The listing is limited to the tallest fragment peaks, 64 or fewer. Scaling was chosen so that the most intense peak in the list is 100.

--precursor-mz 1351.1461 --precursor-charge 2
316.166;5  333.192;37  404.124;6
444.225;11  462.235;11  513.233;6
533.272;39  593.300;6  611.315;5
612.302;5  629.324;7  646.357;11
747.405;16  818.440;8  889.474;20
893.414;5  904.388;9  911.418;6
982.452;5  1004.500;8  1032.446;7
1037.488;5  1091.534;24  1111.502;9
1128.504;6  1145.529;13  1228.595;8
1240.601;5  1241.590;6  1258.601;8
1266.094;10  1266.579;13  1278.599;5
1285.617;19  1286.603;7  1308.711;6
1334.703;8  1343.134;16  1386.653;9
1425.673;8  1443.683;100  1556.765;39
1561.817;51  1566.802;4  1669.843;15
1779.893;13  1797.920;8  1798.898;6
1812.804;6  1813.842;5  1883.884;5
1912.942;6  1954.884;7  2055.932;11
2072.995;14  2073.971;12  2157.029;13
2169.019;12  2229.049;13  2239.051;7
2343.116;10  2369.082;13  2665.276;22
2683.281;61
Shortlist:
  VASTNGVC(cam)DQLIGTGHSDAATIAEWK: 99%
Modified residues: carbamidomethylation on C8
Precursor error: -1.4 ppm
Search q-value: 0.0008
From protein: Spectrin beta chain (NEMVEDRAFT_v1g165235, A7S1C0)
Location: 1735-1760
Species: Nematostella vectensis
Measured neutral mass: 2700.278 Da
Assignments: y(2)-NH3 316.166; y(2) 333.192; internal-C(cam)DQ 404.124; y(3)-H2O 444.225; y(3) 462.235; b(6)-NH3 513.233; y(4) 533.272; b(7)-H2O 611.315; b(7)-NH3 612.302; b(7) 629.324; y(5) 646.357; y(6) 747.405; y(7) 818.440; y(8) 889.474; b(9) 904.388; y(9) 1004.500; b(10) 1032.446; y(10) 1091.534; b(11)-NH3 1128.504; b(11) 1145.529; y(11) 1228.595; b(12)-H2O 1240.601; b(12)-NH3 1241.590; b(12) 1258.601; y(24)++ 1266.094; y(12) 1285.617; y(13) 1386.653; y(14)-H2O 1425.673; y(14) 1443.683; y(15) 1556.765; y(16) 1669.843; y(17)-H2O 1779.893; y(17) 1797.920; b(18) 1812.804; b(19) 1883.884; y(18) 1912.942; b(20) 1954.884; b(21) 2055.932; y(19) 2072.995; b(22) 2169.019; y(21) 2229.049; y(22) 2343.116; b(24) 2369.082

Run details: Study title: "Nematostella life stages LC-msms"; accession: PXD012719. Taxonomy: Nematostella vectensis. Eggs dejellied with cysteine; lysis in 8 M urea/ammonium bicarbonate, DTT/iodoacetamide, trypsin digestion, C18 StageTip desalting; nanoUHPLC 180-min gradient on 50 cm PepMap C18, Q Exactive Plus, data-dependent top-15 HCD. Proteolysis: trypsin. Fragment peaks have been charge-reduced to 1+ wherever their charge could be determined.